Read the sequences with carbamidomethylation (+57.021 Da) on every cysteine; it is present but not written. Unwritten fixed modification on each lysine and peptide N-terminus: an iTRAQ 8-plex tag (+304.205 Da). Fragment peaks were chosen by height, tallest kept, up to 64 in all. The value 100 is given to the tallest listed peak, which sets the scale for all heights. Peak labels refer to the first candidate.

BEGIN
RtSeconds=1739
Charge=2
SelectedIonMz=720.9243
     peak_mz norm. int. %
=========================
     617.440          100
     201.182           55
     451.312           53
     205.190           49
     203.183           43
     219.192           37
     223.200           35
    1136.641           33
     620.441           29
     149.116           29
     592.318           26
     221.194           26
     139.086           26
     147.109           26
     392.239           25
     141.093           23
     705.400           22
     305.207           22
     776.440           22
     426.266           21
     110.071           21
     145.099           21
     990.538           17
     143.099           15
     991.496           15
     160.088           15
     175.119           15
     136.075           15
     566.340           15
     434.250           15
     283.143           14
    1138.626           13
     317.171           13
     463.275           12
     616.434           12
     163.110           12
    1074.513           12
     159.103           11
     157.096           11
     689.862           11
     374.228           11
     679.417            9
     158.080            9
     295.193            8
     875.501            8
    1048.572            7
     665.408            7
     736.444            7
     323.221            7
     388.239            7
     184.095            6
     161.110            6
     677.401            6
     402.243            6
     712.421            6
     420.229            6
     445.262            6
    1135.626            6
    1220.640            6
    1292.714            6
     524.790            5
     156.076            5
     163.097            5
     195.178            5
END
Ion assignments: 451.312 is y1 | 566.340 is y2 | 665.408 is y3 | 736.444 is y4 | 392.239 is b1 | 463.275 is b2 | 592.318 is b3 | 705.400 is b4 | 776.440 is b5 | 875.501 is b6 | 990.538 is b7 | 445.262 is b2-H2O | 712.421 is precursor-NH3²⁺ | 305.207 is tag ion
Proposed sequence: SAELAVDK (prob. 0.99)
Modifications: only the fixed ones; Elemental formula: C49[13C]14H109N15[15N]2O20; Calculated monoisotopic mass: 1439.8445 Da; Matched intensity: 22%; Precursor neutral mass: 1439.834 Da

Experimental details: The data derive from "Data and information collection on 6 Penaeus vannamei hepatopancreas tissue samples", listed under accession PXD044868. In terms of species, the sample is from Penaeus vannamei. Sample details: material: hepatopancreas; treatment: white spot syndrome virus infection; time: 12 h post infection. The proteins underwent trypsin digestion. Instrument: Q Exactive HF.